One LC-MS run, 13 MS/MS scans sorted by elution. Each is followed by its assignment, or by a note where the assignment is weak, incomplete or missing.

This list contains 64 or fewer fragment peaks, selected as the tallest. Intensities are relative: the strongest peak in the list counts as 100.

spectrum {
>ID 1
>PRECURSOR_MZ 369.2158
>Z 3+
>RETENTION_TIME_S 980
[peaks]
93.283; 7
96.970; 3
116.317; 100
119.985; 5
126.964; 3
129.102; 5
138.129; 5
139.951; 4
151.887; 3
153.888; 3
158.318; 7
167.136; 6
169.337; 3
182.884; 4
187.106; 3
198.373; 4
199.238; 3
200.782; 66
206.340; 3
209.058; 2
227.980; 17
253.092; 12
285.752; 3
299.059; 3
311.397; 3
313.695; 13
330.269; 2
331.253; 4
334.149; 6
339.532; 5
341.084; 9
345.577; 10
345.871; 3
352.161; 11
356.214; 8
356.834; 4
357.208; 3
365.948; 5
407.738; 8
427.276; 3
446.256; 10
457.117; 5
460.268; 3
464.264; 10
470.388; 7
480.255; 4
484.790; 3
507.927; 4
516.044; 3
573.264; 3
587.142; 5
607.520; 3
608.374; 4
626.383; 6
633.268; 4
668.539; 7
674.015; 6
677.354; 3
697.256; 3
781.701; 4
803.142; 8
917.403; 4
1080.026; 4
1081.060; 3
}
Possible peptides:
1. HDVKPTLKPA | 0.75
2. something unlisted | 0.25
Peak identities: 313.695 y6^2 | 253.092 b2 | 352.161 b3 | 334.149 b3-H2O | 626.383 y6 | 480.255 b4 | 608.374 y6-H2O | 460.268 b8^2 | 187.106 y2 | 427.276 y8^2 | 484.790 y9^2

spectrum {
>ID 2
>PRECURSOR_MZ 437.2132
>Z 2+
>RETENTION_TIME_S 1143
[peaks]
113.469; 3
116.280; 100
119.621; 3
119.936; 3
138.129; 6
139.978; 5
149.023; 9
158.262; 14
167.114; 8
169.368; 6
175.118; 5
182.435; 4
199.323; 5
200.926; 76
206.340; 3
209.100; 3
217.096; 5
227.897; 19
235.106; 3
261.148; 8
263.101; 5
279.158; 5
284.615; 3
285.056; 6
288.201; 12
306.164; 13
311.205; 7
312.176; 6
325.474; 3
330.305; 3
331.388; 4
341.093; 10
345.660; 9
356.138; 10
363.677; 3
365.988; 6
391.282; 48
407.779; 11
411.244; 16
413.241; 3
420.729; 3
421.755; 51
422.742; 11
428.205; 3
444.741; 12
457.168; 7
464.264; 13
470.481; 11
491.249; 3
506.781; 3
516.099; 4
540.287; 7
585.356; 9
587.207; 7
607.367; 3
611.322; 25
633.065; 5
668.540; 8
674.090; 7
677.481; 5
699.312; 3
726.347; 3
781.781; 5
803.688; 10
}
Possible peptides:
1. FN(+0.98)AEVHR | 0.90
Mods: deamidation on N2; Monoisotopic mass: 872.4141 Da
Peak identities: 611.322 y5 | 411.244 y3 | 306.164 y5^2 | 540.287 y4 | 312.176 y2 | 263.101 b2 | 175.118 y1 | 235.106 a2 | 699.312 b6 | 726.347 y6 | 363.677 y6^2 | 428.205 p-H2O^2

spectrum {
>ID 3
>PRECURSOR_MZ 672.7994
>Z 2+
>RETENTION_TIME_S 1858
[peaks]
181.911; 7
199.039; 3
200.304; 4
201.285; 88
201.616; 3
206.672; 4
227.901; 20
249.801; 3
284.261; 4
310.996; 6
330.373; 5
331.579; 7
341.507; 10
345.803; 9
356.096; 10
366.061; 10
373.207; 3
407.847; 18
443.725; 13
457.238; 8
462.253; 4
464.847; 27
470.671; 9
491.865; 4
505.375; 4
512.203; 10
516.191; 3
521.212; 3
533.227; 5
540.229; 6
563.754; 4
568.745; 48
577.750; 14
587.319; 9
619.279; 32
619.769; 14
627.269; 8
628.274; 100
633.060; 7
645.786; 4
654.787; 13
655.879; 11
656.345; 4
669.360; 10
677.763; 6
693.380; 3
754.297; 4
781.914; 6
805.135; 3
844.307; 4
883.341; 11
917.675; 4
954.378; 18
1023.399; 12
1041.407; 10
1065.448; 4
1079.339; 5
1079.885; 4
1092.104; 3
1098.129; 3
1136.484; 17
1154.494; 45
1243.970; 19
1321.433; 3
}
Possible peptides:
1. DLDHSDAEASITA | 0.99
Mods: none; Monoisotopic mass: 1343.5841 Da
Peak identities: 628.274 b12^2 | 568.745 b11-H2O^2 | 1154.494 b11 | 954.378 b9 | 1136.484 b11-H2O | 577.750 b11^2 | 1023.399 b10-H2O | 883.341 b8 | 512.203 b10-H2O^2 | 1041.407 b10 | 754.297 b7 | 462.253 y5 | 373.207 y4-H2O | 521.212 b10^2

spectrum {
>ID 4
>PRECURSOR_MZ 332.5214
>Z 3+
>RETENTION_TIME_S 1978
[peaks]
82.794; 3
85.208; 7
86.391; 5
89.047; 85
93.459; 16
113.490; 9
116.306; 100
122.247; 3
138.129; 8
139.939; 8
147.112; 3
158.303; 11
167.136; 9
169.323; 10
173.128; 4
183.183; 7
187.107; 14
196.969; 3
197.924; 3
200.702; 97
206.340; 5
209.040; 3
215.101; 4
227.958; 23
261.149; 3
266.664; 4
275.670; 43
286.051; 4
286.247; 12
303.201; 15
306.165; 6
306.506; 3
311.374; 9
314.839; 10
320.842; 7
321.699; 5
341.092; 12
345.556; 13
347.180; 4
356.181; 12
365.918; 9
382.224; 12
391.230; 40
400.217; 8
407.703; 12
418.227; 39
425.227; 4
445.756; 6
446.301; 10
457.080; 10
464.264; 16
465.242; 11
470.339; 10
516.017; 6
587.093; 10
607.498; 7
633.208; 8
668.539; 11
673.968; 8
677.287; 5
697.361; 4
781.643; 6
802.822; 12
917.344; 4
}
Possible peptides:
1. N(+0.98)VHIIDGVK | 0.95
Mods: deamidation on N1; Monoisotopic mass: 994.5447 Da
Peak identities: 391.230 y7^2 | 418.227 y4 | 303.201 y3 | 187.107 a2 | 382.224 y7-H2O^2 | 465.242 b4 | 400.217 y4-H2O | 347.180 b6^2 | 425.227 b8^2 | 215.101 b2 | 147.112 y1

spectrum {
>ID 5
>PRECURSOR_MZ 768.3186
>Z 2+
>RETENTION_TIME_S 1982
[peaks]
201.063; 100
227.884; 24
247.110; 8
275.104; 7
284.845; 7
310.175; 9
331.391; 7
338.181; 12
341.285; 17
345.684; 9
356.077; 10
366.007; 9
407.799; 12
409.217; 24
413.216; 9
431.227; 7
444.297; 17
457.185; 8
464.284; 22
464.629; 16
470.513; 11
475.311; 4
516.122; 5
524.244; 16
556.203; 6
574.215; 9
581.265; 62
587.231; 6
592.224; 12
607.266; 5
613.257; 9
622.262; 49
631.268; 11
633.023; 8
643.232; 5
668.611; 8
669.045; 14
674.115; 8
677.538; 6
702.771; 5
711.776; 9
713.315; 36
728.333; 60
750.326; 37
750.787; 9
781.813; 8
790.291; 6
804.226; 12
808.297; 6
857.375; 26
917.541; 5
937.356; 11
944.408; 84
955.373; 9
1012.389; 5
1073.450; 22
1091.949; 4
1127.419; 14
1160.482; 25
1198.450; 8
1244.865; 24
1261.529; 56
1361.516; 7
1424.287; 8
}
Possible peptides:
1. IC[+58.0055]TSESEFGN[+0.9840]AYR | 0.90
Peak identities: 944.408 y8 | 581.265 y5 | 728.333 y6 | 1261.529 y11 | 622.262 y11-H2O^2 | 857.375 y7 | 1160.482 y10 | 409.217 y3 | 1073.450 y9 | 524.244 y4 | 1127.419 b10 | 338.181 y2 | 592.224 b5 | 631.268 y11^2 | 937.356 b8-H2O | 955.373 b8 | 574.215 b5-H2O | 711.776 y12^2 | 247.110 a2 | 1198.450 b11 | 275.104 b2 | 1361.516 b12 | 790.291 b7-H2O | 808.297 b7 | 1012.389 b9 | 702.771 y12-H2O^2

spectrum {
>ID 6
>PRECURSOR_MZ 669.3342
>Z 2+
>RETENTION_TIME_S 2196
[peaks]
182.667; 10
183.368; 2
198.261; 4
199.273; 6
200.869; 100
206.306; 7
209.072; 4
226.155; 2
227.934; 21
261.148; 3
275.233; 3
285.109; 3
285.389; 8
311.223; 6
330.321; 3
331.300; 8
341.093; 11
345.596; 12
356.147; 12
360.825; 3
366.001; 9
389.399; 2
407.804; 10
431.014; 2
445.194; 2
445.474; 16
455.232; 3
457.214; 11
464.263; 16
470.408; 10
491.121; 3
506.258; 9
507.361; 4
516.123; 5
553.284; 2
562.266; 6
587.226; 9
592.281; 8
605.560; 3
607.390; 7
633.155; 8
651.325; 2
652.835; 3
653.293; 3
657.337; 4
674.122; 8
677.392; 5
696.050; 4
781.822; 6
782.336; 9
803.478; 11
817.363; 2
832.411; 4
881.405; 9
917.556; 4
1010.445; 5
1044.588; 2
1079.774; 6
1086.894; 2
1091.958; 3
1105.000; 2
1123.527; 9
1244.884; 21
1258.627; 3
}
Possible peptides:
1. TILEVEM(+15.99)PFDK | 0.90
Mods: oxidation on M7; Monoisotopic mass: 1336.6585 Da
Peak identities: 782.336 y6 | 506.258 y4 | 881.405 y7 | 1123.527 y9 | 562.266 y9^2 | 1010.445 y8 | 832.411 b7 | 653.293 y5

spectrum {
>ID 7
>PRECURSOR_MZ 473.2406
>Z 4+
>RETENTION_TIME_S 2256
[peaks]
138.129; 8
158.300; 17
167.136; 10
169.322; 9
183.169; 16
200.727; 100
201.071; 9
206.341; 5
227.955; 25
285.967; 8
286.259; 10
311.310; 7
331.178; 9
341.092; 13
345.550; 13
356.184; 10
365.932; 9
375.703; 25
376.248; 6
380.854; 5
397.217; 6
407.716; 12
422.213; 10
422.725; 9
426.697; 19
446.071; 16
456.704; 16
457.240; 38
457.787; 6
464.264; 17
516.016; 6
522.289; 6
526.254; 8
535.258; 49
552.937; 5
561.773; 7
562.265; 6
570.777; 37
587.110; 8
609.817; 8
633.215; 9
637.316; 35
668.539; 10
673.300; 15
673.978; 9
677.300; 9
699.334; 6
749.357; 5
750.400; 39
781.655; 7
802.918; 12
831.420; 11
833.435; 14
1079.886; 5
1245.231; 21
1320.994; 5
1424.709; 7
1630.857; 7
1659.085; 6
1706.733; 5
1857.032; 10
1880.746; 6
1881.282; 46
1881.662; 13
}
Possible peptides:
1. TEIEEAKPNGALDEVFK | 0.90
Mods: none; Monoisotopic mass: 1888.9418 Da
Peak identities: 535.258 b10^2 | 750.400 y6 | 570.777 b11^2 | 637.316 y5 | 375.703 y6^2 | 673.300 b6 | 526.254 b10-H2O^2 | 561.773 b11-H2O^2 | 397.217 internal KPNG | 562.265 b11-NH3^2 | 522.289 y4 | 749.357 b14^2

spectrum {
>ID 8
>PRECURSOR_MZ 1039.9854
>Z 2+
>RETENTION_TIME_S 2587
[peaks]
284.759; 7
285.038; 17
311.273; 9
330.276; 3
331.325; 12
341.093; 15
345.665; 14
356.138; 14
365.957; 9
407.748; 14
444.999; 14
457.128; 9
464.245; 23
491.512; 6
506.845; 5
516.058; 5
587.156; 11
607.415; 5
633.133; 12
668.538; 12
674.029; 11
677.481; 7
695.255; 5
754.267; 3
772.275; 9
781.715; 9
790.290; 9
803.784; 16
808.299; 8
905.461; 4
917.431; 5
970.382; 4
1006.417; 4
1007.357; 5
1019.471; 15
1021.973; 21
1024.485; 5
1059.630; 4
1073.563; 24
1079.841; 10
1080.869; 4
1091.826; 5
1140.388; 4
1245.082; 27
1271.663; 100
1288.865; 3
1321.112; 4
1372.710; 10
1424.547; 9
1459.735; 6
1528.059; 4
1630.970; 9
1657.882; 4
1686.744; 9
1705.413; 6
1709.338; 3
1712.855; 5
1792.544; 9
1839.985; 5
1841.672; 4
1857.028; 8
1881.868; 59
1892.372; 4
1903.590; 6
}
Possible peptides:
1. SLEEC[+58.0055]STPTPANMAESLIK | 0.90
Peak identities: 1271.663 y12 | 1073.563 y10 | 1372.710 y13 | 790.290 b7-H2O | 808.299 b7 | 1459.735 y14 | 905.461 y8

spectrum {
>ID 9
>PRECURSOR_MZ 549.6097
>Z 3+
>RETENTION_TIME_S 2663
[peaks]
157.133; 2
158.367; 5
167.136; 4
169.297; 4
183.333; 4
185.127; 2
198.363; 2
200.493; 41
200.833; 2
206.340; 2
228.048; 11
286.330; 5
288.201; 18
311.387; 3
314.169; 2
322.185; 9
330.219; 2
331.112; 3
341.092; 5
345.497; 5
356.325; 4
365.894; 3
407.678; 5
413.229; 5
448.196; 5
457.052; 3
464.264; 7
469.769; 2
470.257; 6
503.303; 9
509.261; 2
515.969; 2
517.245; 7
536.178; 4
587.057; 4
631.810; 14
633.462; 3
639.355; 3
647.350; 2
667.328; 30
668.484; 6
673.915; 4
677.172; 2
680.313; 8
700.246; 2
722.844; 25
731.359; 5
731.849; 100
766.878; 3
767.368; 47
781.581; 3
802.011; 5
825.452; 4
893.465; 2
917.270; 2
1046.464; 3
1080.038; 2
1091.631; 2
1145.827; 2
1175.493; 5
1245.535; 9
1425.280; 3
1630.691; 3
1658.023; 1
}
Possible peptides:
1. IAEAC[+58.0055]YISVVHN[+0.9840]IR | 0.90
Peak identities: 731.849 y12^2 | 767.368 y13^2 | 667.328 y11^2 | 722.844 y12-H2O^2 | 288.201 y2 | 631.810 y10^2 | 680.313 b12^2 | 413.229 y7^2 | 825.452 y7 | 639.355 y5 | 314.169 b3 | 469.769 y8^2 | 157.133 a2 | 185.127 b2

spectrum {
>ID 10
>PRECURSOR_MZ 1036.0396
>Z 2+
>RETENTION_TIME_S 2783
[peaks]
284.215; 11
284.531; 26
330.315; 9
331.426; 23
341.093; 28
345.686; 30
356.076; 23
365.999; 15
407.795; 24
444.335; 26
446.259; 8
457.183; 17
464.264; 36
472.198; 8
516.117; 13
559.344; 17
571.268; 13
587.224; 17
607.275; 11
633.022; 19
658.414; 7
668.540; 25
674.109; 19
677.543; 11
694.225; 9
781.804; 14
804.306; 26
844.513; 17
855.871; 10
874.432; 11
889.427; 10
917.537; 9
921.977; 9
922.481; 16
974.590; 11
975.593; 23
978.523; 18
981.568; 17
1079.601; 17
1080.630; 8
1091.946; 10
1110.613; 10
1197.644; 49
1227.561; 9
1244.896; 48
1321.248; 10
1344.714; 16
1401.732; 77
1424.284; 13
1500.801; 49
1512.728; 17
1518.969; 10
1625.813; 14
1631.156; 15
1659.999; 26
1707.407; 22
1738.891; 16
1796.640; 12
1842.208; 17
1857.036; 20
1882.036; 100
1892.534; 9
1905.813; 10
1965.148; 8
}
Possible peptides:
1. N(+0.98)LNQ(+0.98)VVGFSEHSVVLLGEK | 0.60
2. N(+0.98)LN(+0.98)QVVGFSEHSVVLLGEK | 0.35
Too few site-determining ions to place the modification firmly.
Peak identities (top candidate): 1401.732 y13 | 1197.644 y11 | 1500.801 y14 | 978.523 y18^2 | 559.344 y5 | 981.568 y9 | 1512.728 b14 | 844.513 y8 | 1738.891 b16 | 1344.714 y12 | 922.481 y17^2 13C | 1625.813 b15 | 571.268 b5 | 874.432 b8 | 1110.613 y10 | 921.977 y17^2 | 1227.561 b11 | 446.259 y4 | 472.198 b4 | 658.414 y6

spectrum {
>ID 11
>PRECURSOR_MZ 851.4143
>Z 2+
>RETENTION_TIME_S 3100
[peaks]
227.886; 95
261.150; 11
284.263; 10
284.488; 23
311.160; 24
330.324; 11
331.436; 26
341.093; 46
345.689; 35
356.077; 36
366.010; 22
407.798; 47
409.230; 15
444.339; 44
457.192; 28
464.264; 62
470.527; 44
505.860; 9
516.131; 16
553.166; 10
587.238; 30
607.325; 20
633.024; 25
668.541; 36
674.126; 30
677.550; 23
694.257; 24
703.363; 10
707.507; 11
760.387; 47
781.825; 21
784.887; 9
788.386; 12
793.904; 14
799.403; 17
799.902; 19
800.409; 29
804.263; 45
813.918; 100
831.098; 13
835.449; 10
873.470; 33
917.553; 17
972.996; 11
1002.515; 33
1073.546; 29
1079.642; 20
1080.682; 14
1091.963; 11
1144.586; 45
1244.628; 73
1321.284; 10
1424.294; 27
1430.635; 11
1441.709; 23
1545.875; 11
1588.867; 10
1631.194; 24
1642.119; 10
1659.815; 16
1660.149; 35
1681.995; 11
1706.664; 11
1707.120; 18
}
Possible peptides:
1. N(+0.98)Q(+0.98)EAIAAEIGFFHPR | 0.85
2. something unlisted | 0.15
Mods: deamidation on N1 and deamidation on Q2; Monoisotopic mass: 1700.8158 Da
Peak identities: 760.387 y6 | 1144.586 y10 | 873.470 y7 | 1002.515 y8 | 1073.546 y9 | 409.230 y3 | 793.904 y14^2 | 1430.635 b13 | 703.363 y5 | 784.887 y14-H2O^2

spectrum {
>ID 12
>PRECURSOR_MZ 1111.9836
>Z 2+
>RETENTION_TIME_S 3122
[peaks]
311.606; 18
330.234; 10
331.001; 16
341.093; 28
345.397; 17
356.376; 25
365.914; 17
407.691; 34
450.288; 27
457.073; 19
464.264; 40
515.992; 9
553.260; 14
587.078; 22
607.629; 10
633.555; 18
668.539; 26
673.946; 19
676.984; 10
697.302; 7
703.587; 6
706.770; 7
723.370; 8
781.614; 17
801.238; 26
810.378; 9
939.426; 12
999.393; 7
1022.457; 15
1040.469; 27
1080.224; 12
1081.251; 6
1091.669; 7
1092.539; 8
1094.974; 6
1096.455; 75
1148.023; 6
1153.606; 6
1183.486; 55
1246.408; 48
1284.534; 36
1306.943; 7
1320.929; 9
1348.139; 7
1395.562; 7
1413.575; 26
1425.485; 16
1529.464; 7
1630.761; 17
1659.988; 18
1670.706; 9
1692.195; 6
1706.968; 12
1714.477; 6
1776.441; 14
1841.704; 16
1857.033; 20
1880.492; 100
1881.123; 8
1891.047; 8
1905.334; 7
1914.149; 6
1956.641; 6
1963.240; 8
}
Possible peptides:
1. AFIGC[+58.0055]FLETSPC[+58.0055]DAVSGDFK | 0.90
Peak identities: 1096.455 y10 | 1183.486 y11 | 1284.534 y12 | 1040.469 b9 | 1413.575 y13 | 1022.457 b9-H2O | 553.260 y5 | 939.426 b8 | 1670.706 b15 | 810.378 b7 | 723.370 y7 | 697.302 b6 | 999.393 y9 | 1395.562 y13-H2O

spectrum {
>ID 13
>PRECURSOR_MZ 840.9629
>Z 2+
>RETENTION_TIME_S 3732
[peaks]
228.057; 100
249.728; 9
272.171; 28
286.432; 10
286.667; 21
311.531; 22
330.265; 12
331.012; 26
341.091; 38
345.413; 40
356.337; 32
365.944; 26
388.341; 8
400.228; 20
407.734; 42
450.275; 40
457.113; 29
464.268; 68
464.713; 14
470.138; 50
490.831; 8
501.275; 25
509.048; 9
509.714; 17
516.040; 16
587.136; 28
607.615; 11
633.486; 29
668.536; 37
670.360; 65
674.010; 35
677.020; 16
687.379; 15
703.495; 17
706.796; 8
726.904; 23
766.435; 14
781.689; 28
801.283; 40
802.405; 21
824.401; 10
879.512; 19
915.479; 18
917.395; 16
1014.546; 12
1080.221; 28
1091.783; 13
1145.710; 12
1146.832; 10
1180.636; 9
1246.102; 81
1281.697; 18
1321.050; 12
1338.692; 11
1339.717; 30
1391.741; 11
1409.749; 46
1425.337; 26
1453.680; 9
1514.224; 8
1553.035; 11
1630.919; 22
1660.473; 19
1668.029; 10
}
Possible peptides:
1. N(+0.98)ILPVEVLN(+0.98)SVTGAPR | 0.98
Mods: deamidation on N1 and deamidation on N9; Monoisotopic mass: 1679.9094 Da
Peak identities: 670.360 y13^2 | 1409.749 b14 | 1339.717 y13 | 272.171 y2 | 501.275 y5 | 726.904 y14^2 | 802.405 y8 | 400.228 y4 | 879.512 b8 | 1281.697 b12 | 915.479 y9 | 687.379 y7 | 766.435 b7 | 1014.546 y10 | 1391.741 b14-H2O | 1338.692 b13 | 1180.636 b11

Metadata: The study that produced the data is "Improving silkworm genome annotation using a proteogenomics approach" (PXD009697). The material is from Bombyx mori. Proteogenomic reannotation of the silkworm genome using about 9.8 million mass spectra pooled from earlier proteomics analyses of many silkworm tissues (silk glands, gonads, head, brain, endocrine glands, hemolymph, fat body, embryo) of domestic silkworm and posterior silk gland of wild silkworm. Spectra were searched to find new genes, splice variants and corrected gene models. Cleaved with trypsin. These spectra were measured on LTQ Orbitrap.